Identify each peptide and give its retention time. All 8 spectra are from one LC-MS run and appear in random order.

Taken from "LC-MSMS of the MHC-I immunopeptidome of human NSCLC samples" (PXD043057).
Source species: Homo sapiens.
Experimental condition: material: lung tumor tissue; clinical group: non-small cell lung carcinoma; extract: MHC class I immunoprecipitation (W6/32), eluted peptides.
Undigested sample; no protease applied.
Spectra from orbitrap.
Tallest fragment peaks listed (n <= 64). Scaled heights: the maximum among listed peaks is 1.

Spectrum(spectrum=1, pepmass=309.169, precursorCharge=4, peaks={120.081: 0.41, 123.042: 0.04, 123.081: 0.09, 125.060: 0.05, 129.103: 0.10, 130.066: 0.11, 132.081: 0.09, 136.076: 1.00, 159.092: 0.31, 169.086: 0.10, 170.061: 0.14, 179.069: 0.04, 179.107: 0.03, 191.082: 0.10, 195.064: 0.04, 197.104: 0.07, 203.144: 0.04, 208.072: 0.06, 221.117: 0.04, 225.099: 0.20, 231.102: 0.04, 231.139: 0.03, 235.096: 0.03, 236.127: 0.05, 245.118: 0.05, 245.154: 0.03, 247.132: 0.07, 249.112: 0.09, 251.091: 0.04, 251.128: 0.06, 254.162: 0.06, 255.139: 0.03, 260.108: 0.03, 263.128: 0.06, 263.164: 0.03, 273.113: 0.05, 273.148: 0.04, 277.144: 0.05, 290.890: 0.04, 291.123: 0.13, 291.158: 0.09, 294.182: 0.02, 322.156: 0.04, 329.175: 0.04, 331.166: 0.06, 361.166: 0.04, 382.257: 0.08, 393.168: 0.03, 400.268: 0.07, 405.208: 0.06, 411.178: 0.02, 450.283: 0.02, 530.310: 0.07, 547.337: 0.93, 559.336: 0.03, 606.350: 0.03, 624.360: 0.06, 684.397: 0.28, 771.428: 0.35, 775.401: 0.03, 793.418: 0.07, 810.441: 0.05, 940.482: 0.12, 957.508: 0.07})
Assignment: LYWSHPRKF (confidence 0.99)
Peaks accounted for: 136.076 = Y immonium | 547.337 = y(4) | 120.081 = F immonium | 771.428 = y(6) | 159.092 = W immonium | 684.397 = y(5) | 225.099 = internal SH | 940.482 = b(7) | 382.257 = internal PRK | 530.310 = y(4)-17 | 197.104 = internal SH-28 | 957.508 = y(7) | 254.162 = internal PR | 393.168 = internal WSH-18 | 450.283 = y(3) | 411.178 = internal WSH | 294.182 = y(2)
Eluted at 64.1 min

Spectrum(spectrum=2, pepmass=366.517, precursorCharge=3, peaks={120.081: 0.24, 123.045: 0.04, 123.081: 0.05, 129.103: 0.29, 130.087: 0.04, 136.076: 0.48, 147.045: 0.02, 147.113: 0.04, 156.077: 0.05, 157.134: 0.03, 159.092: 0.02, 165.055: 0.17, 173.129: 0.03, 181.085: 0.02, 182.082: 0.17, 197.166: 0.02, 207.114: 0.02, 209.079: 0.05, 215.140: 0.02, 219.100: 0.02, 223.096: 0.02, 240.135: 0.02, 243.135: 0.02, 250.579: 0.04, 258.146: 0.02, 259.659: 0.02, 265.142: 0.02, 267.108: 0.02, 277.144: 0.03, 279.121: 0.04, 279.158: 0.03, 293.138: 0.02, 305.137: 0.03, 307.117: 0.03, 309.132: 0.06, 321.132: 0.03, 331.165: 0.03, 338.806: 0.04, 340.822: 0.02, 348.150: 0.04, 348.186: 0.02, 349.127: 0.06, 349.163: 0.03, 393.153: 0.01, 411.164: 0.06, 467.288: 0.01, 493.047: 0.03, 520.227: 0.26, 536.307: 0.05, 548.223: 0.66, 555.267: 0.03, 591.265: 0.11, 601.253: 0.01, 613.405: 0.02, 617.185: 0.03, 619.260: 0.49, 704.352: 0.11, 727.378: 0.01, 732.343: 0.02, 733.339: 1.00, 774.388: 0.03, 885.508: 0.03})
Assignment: HESGHAIIAY (confidence 0.99)
Peaks accounted for: 548.223 = b(5) | 619.260 = b(6) | 136.076 = Y immonium | 520.227 = a(5) | 182.082 = y(1) | 704.352 = a(7) | 591.265 = a(6) | 411.164 = b(4) | 732.343 = b(7) | 267.108 = b(2) | 393.153 = b(4)-18 | 601.253 = b(6)-18
Eluted at 54.0 min

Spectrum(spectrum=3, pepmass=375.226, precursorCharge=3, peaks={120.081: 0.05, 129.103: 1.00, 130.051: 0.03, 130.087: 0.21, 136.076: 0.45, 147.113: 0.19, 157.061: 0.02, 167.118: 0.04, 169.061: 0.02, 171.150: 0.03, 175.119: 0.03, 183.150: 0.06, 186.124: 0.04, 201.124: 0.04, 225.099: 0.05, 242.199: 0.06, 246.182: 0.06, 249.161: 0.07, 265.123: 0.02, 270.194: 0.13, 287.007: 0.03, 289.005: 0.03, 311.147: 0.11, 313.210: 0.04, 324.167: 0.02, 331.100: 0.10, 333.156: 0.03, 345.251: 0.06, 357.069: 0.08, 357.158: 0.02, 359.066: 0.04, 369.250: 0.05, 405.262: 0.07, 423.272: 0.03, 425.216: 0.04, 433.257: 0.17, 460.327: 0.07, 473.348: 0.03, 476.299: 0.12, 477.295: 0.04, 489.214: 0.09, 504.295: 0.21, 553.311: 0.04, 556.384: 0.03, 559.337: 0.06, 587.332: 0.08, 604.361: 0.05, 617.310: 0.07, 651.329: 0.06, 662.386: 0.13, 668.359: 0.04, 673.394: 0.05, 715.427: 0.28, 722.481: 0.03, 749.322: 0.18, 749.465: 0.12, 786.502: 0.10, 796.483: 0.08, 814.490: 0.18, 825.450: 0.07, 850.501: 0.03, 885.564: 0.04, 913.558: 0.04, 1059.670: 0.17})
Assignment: RIYAM[Oxidation]KVVK (confidence 0.99)
Peaks accounted for: 129.103 = y(1)-18 | 136.076 = Y immonium | 715.427 = b(6)-64 | 504.295 = b(4) | 130.087 = y(1)-17 | 147.113 = y(1) | 433.257 = b(3) | 270.194 = b(2) | 476.299 = a(4) | 587.332 = b(5)-64 | 405.262 = a(3) | 246.182 = y(2) | 345.251 = y(3) | 651.329 = b(5) | 242.199 = a(2) | 913.558 = b(8)-64 | 556.384 = y(5)-64 | 473.348 = y(4)
Eluted at 23.2 min

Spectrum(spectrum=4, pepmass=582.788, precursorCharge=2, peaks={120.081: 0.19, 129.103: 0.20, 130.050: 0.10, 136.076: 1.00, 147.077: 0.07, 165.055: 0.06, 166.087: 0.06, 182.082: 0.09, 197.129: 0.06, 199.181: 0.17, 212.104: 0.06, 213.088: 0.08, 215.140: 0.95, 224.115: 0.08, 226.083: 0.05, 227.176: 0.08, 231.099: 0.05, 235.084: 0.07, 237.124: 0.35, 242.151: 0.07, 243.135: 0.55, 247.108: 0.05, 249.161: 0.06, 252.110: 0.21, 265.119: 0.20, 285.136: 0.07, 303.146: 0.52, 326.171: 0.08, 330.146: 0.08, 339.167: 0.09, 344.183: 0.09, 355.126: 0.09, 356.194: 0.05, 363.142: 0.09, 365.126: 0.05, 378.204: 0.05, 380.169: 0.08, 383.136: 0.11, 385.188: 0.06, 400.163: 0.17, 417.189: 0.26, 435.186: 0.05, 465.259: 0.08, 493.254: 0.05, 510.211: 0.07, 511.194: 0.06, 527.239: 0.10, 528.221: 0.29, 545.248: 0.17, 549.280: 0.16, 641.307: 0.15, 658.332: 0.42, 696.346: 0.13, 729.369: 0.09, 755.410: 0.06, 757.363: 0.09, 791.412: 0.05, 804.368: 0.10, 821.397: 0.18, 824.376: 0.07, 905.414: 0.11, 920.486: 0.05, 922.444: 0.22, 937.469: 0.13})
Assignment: LETYLQNHF (confidence 0.99)
Peaks accounted for: 136.076 = Y immonium | 215.140 = a(2) | 243.135 = b(2) | 303.146 = y(2) | 658.332 = y(5) | 237.124 = internal TY-28 | 528.221 = y(4)-17 | 417.189 = y(3) | 922.444 = y(7) | 252.110 = internal NH | 265.119 = internal TY | 120.081 = F immonium | 821.397 = y(6) | 545.248 = y(4) | 400.163 = y(3)-17 | 641.307 = y(5)-17 | 905.414 = y(7)-17 | 804.368 = y(6)-17 | 527.239 = y(4)-18 | 344.183 = b(3) | 326.171 = b(3)-18 | 213.088 = internal ET-18 | 224.115 = internal NH-28 | 380.169 = internal QNH | 242.151 = internal LQ | 285.136 = y(2)-18 | 166.087 = y(1) | 247.108 = internal TY-18 | 493.254 = internal LQNH | 356.194 = internal LQN | 378.204 = internal TYL | 231.099 = internal ET
Eluted at 83.0 min

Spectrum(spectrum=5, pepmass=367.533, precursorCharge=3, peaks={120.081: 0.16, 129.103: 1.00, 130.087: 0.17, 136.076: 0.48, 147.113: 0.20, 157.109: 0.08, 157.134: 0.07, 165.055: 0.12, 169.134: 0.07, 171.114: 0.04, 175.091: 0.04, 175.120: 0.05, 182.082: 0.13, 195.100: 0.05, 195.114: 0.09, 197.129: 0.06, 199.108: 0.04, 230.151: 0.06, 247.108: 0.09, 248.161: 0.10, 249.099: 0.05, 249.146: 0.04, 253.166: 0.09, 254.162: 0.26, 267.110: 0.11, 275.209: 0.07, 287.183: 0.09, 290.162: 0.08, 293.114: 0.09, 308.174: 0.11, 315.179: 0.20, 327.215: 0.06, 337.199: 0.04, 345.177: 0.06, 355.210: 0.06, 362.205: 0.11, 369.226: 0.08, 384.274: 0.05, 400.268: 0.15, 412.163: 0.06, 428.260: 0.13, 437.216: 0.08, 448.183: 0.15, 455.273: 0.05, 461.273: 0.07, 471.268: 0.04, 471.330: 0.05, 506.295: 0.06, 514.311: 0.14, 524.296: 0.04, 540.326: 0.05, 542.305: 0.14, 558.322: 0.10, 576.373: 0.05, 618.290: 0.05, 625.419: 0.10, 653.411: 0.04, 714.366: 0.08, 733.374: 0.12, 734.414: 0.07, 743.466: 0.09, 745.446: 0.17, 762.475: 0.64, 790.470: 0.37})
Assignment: RPTKGIHEY (confidence 0.99)
Peaks accounted for: 762.475 = a(7) | 136.076 = Y immonium | 790.470 = b(7) | 254.162 = b(2) | 448.183 = y(3) | 182.082 = y(1) | 308.174 = internal GIH | 625.419 = a(6) | 293.114 = y(2)-18 | 437.216 = internal GIHE | 327.215 = a(3) | 355.210 = b(3) | 540.326 = b(5) | 618.290 = y(5) | 653.411 = b(6) | 337.199 = b(3)-18
Eluted at 19.9 min

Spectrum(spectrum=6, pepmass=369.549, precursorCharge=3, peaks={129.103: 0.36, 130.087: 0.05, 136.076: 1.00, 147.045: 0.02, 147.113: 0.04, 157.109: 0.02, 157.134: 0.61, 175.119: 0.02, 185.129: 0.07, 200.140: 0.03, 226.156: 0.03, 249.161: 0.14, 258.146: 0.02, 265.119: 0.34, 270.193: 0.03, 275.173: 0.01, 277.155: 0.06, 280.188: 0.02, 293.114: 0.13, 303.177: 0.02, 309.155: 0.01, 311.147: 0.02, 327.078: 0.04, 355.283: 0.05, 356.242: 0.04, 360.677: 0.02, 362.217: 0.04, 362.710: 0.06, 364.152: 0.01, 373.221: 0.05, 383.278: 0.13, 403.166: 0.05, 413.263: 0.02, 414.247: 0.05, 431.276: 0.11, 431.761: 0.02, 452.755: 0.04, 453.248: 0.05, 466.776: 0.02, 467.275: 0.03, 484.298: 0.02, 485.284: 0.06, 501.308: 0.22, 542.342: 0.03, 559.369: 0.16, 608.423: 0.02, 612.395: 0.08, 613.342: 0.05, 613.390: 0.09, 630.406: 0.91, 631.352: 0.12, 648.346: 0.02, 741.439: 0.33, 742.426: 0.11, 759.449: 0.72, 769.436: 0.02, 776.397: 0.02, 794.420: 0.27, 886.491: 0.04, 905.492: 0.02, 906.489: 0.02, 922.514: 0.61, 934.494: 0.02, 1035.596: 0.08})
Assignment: ALYEAKRQK (confidence 0.99)
Peaks accounted for: 136.076 = Y immonium | 630.406 = y(5) | 759.449 = y(6) | 157.134 = a(2) | 922.514 = y(7) | 129.103 = y(1)-18 | 265.119 = internal YE-28 | 741.439 = y(6)-18 | 559.369 = y(4) | 249.161 = internal LY-28 | 293.114 = internal YE | 742.426 = y(6)-17 | 431.276 = y(3) | 1035.596 = y(8) | 185.129 = b(2) | 485.284 = internal EAKR | 277.155 = internal LY | 130.087 = y(1)-17 | 414.247 = y(3)-17 | 453.248 = y(7)-17(2+) | 147.113 = y(1) | 356.242 = internal AKR | 452.755 = y(7)-18(2+) | 200.140 = internal AK | 542.342 = y(4)-17 | 484.298 = internal AKRQ | 280.188 = y(4)(2+) | 258.146 = y(2)-17 | 413.263 = y(3)-18 | 905.492 = y(7)-17 | 364.152 = internal YEA | 275.173 = y(2)
Eluted at 17.1 min

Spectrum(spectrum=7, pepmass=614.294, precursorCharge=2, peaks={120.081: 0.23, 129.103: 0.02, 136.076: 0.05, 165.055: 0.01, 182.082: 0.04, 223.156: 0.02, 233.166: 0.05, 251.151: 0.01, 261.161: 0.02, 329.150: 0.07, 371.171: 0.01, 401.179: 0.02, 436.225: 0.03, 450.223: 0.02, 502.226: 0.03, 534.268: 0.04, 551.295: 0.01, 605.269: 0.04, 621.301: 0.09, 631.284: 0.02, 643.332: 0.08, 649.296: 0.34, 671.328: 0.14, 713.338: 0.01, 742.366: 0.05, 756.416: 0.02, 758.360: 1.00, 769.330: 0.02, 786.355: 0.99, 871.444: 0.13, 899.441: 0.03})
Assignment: DERTFHIFY (confidence 0.99)
Peaks accounted for: 758.360 = a(6) | 786.355 = b(6) | 649.296 = b(5) | 120.081 = F immonium | 871.444 = a(7) | 621.301 = a(5) | 329.150 = y(2) | 136.076 = Y immonium | 233.166 = internal IF-28 | 182.082 = y(1) | 534.268 = internal ERTF | 899.441 = b(7) | 502.226 = b(4) | 401.179 = b(3) | 769.330 = b(6)-17 | 450.223 = b(7)(2+) | 261.161 = internal IF | 631.284 = b(5)-18 | 223.156 = internal HI-28 | 251.151 = internal HI
Eluted at 98.7 min

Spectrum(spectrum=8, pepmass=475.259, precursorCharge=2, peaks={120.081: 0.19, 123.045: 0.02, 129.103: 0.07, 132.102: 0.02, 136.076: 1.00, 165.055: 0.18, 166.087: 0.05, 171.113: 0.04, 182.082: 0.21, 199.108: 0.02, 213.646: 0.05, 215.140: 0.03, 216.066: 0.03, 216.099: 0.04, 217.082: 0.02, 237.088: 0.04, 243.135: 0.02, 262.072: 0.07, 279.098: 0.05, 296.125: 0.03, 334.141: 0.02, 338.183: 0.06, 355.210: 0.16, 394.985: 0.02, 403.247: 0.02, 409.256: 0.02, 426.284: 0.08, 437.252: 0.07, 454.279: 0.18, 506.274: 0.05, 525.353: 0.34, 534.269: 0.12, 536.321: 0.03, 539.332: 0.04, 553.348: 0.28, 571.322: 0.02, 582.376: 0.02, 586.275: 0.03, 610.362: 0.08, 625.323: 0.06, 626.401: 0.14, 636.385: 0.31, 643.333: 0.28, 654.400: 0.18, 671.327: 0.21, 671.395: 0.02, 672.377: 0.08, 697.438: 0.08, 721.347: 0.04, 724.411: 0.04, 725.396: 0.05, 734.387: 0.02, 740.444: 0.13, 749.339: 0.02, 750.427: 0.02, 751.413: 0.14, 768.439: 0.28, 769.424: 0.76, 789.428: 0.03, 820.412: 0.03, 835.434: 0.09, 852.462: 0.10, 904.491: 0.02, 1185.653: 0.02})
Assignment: PTRVVTNY (confidence 0.99)
Peaks accounted for: 136.076 = Y immonium | 525.353 = a(5) | 636.385 = b(6)-18 | 768.439 = b(7) | 553.348 = b(5) | 182.082 = y(1) | 454.279 = b(4) | 654.400 = b(6) | 355.210 = b(3) | 626.401 = a(6) | 751.413 = y(6) | 740.444 = a(7) | 852.462 = y(7) | 835.434 = y(7)-17 | 426.284 = a(4) | 437.252 = b(4)-17 | 338.183 = b(3)-17 | 279.098 = y(2)-17 | 216.099 = internal TN | 171.113 = a(2) | 536.321 = b(5)-17 | 296.125 = y(2) | 734.387 = y(6)-17 | 750.427 = b(7)-18 | 199.108 = b(2)
Eluted at 90.8 min